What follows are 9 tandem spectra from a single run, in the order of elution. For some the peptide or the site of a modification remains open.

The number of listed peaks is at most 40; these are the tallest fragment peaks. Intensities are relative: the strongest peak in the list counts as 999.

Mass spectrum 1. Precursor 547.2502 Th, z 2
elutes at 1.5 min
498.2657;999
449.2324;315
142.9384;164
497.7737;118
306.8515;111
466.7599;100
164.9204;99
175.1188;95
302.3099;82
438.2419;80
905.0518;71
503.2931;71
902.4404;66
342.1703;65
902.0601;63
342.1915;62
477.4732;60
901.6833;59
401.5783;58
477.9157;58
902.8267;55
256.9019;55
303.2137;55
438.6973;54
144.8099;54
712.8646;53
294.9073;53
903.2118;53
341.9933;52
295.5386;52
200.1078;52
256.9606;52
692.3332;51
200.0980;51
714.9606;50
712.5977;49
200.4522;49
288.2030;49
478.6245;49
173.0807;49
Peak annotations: none
Rank 1: unidentified
Neutral mass: 1092.486 Da

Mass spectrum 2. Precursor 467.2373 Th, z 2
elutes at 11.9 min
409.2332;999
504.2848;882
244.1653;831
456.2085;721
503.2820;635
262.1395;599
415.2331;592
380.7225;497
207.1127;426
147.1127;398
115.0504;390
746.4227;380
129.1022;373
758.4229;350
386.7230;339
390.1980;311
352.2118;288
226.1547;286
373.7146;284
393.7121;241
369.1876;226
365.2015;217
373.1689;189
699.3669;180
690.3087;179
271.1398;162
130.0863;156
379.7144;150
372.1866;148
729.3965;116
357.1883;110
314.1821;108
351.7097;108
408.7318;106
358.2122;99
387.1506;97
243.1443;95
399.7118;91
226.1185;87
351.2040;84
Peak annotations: none
Rank 1: none found
Neutral mass: 932.460 Da

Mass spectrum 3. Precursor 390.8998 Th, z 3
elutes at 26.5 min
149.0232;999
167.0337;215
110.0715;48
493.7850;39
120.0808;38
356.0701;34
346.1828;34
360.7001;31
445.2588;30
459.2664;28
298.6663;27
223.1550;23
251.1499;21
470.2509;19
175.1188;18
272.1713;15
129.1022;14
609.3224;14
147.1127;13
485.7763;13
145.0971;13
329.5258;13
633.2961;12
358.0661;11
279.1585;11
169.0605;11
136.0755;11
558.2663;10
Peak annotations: 110.0715: imm H, 493.7850: y8²⁺, 445.2588: y7²⁺, 175.1188: y1, 329.5258: y8³⁺
Rank 1: LAPPRPHLNR (0.65)
Neutral mass: 1169.678 Da

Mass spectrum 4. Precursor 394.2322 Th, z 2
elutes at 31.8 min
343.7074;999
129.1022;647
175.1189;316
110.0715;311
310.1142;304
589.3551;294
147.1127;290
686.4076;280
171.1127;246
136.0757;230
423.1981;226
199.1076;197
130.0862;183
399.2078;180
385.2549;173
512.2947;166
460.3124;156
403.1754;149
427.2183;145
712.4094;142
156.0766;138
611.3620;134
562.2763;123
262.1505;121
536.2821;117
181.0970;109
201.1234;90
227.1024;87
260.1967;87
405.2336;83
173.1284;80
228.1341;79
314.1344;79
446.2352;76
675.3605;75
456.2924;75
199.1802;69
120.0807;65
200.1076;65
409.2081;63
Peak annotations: 343.7074: y6²⁺, 129.1022: y1-H2O, 589.3551: y5, 147.1127: y1, 686.4076: y6, 171.1127: a2, 199.1076: b2, 130.0862: y1-NH3, 460.3124: y4, 427.2183: int. PESL, 181.0970: b2-H2O, 260.1967: y2, 314.1344: int. PES
Rank 1: TPESLIK (0.90)
Calculated monoisotopic mass: 786.4487 Da | Cleavages seen: 5 of 6 | Neutral mass: 786.450 Da

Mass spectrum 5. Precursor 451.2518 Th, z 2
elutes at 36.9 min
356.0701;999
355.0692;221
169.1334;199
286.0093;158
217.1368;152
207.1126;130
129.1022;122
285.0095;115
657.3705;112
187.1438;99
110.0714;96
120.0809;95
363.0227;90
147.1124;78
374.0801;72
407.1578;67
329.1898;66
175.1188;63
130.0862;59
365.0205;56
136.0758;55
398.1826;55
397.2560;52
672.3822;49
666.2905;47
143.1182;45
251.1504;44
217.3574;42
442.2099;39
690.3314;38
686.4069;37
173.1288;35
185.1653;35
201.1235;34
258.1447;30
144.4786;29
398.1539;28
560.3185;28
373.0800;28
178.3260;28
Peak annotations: 217.1368: a2, 129.1022: y1-H2O, 657.3705: y5, 110.0714: imm H, 147.1124: y1, 329.1898: y5²⁺, 130.0862: y1-NH3, 136.0758: imm Y, 397.2560: y3, 560.3185: y4
Rank 1: LMPYHLK (0.75)
Neutral mass: 900.489 Da

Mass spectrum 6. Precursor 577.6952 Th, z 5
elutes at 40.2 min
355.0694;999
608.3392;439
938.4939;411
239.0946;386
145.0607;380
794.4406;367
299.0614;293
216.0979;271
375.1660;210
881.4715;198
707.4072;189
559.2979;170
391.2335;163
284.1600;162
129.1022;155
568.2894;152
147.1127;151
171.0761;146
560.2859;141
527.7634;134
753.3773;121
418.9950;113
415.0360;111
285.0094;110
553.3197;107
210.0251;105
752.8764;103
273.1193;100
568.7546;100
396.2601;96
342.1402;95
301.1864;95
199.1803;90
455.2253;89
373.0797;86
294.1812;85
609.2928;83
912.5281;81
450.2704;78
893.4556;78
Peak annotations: none
Rank 1: no reliable match
Neutral mass: 2883.440 Da

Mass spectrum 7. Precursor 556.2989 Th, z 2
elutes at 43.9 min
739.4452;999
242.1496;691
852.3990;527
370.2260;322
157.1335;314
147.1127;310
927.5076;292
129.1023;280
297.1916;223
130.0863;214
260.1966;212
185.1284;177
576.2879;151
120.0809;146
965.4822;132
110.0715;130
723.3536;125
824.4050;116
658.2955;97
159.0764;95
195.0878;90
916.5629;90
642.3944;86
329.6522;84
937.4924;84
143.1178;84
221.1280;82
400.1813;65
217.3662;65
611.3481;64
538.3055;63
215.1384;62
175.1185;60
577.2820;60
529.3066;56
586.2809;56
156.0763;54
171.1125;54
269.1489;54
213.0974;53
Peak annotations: 852.3990: b7, 147.1127: y1, 129.1023: y1-H2O, 130.0863: y1-NH3, 260.1966: y2, 576.2879: b5, 120.0809: imm F, 965.4822: b8, 723.3536: b6, 824.4050: a7, 937.4924: a8
Rank 1: RGQAYFELK (0.80)
Neutral mass: 1110.583 Da

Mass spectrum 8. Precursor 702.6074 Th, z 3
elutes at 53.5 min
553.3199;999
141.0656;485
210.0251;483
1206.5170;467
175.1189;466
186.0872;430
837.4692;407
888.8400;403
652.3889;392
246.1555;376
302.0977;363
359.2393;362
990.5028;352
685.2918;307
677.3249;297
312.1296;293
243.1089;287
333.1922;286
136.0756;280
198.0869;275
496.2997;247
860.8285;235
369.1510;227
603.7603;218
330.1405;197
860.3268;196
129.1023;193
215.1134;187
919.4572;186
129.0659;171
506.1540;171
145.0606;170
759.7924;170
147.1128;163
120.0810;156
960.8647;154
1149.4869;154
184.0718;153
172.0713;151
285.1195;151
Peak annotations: none
Rank 1: unknown
Neutral mass: 2104.800 Da

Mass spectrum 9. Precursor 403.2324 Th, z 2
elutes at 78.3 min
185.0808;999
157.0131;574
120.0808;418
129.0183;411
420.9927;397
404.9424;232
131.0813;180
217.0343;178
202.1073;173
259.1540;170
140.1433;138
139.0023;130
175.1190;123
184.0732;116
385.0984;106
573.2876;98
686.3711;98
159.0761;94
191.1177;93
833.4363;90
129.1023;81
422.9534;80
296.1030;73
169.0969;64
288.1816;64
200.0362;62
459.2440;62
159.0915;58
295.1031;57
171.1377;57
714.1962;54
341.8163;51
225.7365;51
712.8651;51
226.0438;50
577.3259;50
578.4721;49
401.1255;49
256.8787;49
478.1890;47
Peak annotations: none
Rank 1: no reliable match
Neutral mass: 804.450 Da

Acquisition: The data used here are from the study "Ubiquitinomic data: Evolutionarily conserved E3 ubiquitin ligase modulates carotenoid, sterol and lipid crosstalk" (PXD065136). The sample was taken from Phaffia rhodozyma. Sample details: strain: CBS 6938; material: cells; time: 12 h culture; extract: K-ε-GG ubiquitin remnant peptide enrichment. Protease for the digest: trypsin. For these measurements the instrument was Q Exactive HF-X and fragmentation was done by HCD.